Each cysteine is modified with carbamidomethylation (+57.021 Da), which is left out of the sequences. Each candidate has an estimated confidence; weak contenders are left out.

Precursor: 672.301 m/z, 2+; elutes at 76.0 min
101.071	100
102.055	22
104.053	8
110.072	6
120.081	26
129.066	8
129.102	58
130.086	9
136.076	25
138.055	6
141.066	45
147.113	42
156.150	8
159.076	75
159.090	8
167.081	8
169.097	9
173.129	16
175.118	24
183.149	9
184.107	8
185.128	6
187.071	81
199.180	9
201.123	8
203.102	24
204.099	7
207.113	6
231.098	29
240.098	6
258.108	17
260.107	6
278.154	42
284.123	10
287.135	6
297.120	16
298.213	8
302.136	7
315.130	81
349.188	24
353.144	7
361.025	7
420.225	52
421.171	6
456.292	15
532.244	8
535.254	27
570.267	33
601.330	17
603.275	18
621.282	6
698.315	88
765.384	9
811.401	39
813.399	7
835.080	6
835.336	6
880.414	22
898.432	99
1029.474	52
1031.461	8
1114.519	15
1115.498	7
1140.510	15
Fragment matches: 147.113 = y1 +K, 278.154 = y2 +M, 349.188 = y3 +A, 420.225 = y4 +A, 535.254 = y5 +D, 698.315 = y6 +Y, 811.401 = y7 +I, 898.432 = y8 +S, 1029.474 = y9 +M, 187.071 = b2 +GE, 315.130 = b3 +Q, 129.102 = y1-H2O, 130.086 = y1-NH3, 1140.510 = y10-NH3, 570.267 = y10-H2O^2+, 297.120 = b3-H2O, 159.076 = a2, 287.135 = a3, 173.129 = internal-SI-CO, 201.123 = internal-SI, 240.098 = internal-EQ-H2O, 258.108 = internal-EQ, 260.107 = internal-QM, 421.171 = internal-YDAA, 101.071 = imm Q, 102.055 = imm E, 104.053 = imm M, 136.076 = imm Y
Shortlist:
#1 GEQMSIYDAAMK	near certain
Calculated mass: 1342.5897 Da | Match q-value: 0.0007 | Order taken from the database: G1-E2

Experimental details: The proteins had been digested by trypsin. Instrument = Q Exactive HF; fragmentation = HCD.